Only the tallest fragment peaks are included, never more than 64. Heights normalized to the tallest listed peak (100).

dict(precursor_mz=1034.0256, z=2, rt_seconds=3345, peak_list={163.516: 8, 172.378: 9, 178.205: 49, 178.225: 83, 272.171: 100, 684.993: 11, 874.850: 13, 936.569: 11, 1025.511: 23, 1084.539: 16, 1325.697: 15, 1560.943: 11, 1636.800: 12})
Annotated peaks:
ion	m/z
y2	272.171
prec-NH3²⁺	1025.511
y10	1084.539
y12	1325.697
Ranked matches:
1. QLEK[+114.0429]ELQGQNVEAVDPR [tentative]
Precursor neutral mass: 2066.037 Da

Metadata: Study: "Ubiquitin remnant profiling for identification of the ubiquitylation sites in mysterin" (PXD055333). The sample under study is from Homo sapiens. Experimental condition: strain: HEK293T; material: cells; genotype: mysterin ATPase mutant (K2426A/K2775A) overexpression; extract: K-ε-GG ubiquitin remnant peptide enrichment. Proteins were digested with trypsin. Mass spectrometer: Orbitrap Fusion Lumos. Fragmentation method: HCD.